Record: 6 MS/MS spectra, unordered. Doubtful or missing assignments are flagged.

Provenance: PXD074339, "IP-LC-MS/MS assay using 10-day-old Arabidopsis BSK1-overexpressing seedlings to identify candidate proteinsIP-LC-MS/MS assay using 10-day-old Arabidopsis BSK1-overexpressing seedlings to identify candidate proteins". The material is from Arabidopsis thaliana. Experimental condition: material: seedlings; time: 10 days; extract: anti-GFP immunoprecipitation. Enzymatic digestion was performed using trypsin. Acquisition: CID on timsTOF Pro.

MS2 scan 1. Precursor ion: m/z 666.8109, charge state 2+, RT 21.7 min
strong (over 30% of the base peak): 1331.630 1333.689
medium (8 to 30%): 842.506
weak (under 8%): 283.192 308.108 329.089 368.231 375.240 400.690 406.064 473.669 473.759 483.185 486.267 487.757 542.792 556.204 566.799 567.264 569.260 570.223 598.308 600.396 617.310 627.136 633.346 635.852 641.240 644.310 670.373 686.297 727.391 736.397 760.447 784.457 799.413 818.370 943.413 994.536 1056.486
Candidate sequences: not identified

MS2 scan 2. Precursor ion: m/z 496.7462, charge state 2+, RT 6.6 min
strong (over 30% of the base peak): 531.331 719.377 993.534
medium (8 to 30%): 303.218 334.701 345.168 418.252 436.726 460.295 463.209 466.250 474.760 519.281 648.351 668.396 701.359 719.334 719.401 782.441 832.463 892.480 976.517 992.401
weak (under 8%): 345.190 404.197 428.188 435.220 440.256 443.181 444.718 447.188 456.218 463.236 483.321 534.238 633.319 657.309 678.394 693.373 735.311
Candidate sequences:
1. C(cam)LAETDKR (0.65)
2. another sequence or form (0.35)
Fragment ions: 303.218 -> y2 +KR, 519.281 -> y4 +TD, 719.377 -> y6 +AE, 832.463 -> y7 +L, 701.359 -> y6-H2O

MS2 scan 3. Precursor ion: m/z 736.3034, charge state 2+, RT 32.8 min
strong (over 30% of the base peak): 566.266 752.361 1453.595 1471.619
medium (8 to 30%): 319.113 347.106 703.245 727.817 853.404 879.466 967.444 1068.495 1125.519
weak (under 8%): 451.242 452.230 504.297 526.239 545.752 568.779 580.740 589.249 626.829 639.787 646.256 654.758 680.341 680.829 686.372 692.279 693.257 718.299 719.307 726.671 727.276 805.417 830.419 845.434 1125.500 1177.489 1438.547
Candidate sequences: no reliable match

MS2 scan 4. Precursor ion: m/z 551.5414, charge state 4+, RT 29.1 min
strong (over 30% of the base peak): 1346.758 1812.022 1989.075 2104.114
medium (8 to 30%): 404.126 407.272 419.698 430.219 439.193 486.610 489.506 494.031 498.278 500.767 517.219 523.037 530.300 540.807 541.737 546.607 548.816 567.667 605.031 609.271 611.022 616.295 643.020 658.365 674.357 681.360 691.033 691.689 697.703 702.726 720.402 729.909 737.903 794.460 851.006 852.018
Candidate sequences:
1. VDC(cam)QLLQHLHSENKLGRR (0.90)
Fragment ions: 548.816 -> y9(2+), 1346.758 -> y11 +HL, 737.903 -> y12(2+) +Q, 794.460 -> y13(2+) +L, 851.006 -> y14(2+) +L, 567.667 -> y14(3+), 1989.075 -> y16 +C(cam)Q, 2104.114 -> y17 +D, 1812.022 -> y15-NH3, 404.126 -> int DC(cam)Q

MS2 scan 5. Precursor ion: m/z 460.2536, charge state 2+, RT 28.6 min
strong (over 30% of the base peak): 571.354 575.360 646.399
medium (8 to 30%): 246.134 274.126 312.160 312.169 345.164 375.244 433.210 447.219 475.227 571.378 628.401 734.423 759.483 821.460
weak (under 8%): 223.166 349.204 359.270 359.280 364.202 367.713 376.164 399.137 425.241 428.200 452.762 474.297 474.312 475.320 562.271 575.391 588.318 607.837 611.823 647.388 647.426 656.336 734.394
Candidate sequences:
1. C(cam)LATVSLR (0.85)
2. another sequence or form (0.15)
Fragment ions: 375.244 -> y3 +SLR, 474.312 -> y4 +V, 575.360 -> y5 +T, 646.399 -> y6 +A, 759.483 -> y7 +L, 274.126 -> b2 +C(cam)L, 345.164 -> b3 +A, 428.200 -> b4-H2O

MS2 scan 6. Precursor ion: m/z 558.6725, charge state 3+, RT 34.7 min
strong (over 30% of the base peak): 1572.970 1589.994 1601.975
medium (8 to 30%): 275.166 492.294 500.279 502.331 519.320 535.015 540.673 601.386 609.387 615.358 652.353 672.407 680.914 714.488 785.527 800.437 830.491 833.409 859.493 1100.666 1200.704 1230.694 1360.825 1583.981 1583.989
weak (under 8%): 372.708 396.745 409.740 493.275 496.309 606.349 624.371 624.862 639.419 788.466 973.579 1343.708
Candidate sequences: none found